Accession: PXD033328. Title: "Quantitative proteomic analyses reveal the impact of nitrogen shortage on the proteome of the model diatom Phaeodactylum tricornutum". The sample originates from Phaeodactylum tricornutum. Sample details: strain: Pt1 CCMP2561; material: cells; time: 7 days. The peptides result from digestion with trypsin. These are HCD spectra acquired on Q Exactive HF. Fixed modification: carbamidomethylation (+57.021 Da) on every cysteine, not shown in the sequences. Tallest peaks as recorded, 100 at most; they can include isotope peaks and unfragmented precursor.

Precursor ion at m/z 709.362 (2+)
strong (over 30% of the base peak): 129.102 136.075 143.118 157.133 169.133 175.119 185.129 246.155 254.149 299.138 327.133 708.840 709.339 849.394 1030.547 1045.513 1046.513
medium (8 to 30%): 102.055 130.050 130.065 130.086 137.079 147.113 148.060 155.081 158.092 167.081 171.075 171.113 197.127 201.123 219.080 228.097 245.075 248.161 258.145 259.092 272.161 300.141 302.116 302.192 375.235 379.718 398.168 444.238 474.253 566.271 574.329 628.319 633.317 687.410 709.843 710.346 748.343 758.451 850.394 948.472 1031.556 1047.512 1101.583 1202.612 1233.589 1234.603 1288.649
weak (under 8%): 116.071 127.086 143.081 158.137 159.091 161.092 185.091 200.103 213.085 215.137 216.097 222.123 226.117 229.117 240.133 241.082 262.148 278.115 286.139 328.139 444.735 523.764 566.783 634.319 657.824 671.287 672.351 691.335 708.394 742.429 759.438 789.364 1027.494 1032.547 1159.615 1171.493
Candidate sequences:
1. LASTPVTDEELSR: 99%
Formula: C59H100N16O24
Theoretical neutral mass: 1416.7096 Da
Cleavages seen: 10 of 12
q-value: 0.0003
Species: Phaeodactylum tricornutum
Precursor neutral mass: 1416.709 Da
Identified fragments: y9 at 1045.51, y7 at 849.39, y9 isotope at 1046.51, y1 at 175.12, a2 at 157.13, b2 at 185.13, b3-H2O at 254.15, y5 at 633.32, y9 2nd isotope at 1047.51, y7 isotope at 850.39, E immonium at 102.06, y11 at 1233.59, y11 isotope at 1234.60, y6 at 748.34, y1-NH3 at 158.09, b3 at 272.16, y3 at 375.24, y8 at 948.47, a2 isotope at 158.14, STP internal at 286.14, PVTDEE internal at 671.29, y5 isotope at 634.32, y2 at 262.15, y9-H2O at 1027.49